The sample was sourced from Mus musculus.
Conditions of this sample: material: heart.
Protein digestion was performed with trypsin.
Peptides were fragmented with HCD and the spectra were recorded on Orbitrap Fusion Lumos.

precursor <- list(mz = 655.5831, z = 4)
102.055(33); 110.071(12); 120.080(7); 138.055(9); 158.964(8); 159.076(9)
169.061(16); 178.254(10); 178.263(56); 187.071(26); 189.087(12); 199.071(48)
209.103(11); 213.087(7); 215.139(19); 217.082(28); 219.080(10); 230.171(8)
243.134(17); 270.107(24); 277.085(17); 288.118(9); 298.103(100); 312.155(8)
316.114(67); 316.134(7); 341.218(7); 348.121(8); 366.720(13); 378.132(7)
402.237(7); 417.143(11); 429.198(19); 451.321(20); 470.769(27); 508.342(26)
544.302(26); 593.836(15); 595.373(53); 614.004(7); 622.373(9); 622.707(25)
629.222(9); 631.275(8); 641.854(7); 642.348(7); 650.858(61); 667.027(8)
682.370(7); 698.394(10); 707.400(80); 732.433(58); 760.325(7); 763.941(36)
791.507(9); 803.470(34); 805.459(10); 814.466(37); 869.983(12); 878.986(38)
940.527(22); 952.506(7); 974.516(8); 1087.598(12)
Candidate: [Acetyl]-GSELESAM[Oxidation]ETLINVFHAHSGK[TMTpro] - 99%
Modifications: acetylation on the N-terminus, oxidation on M8 and a TMTpro tag on K21 | Chemical formula: C107[13C]7H180N28[15N]2O38S | Mass error: +2.4 ppm | Explained intensity: 82% | Bonds covered: 17 of 20 | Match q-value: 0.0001 | From protein: Protein S100 (S100a1, Q91V77) | Residues: 2-22 | Organism: Mus musculus | Precursor neutral mass: 2618.303 Da | Stretches of unproven order: G1-S2, E5-A7
Peaks accounted for:
b3-H2O: 298.103
y10 2+: 707.400
b3: 316.114
y9 2+: 650.858
y4: 732.433
y3: 595.373
int. SE-H2O: 199.071
y13 2+: 878.986
y12 2+: 814.466
y11 2+: 763.941
y5: 803.470
immonium E: 102.055
int. SE: 217.082
y6 2+: 470.769
y2: 508.342
b2: 187.071
y7 2+: 544.302
y6: 940.527
y1: 451.321
b4: 429.198
int. TL: 215.139
int. M[Oxidation]E: 277.085
int. EL: 243.134
b2-H2O: 169.061
y8 2+: 593.836
y4 2+: 366.720
y13-H2O 2+: 869.983
immonium H: 110.071
int. SE-CO: 189.087
y7: 1087.598
int. HA: 209.103
y12-H2O 2+: 805.459
int. AM[Oxidation]: 219.080
y10-H2O 2+: 698.394
a3: 288.118
a2: 159.076
int. AM[Oxidation]E: 348.121
int. LIN: 341.218
int. M[Oxidation]ET: 378.132
immonium F: 120.080
y9-H2O 2+: 641.854
y9-NH3 2+: 642.348
y5 2+: 402.237
y14 2+: 952.506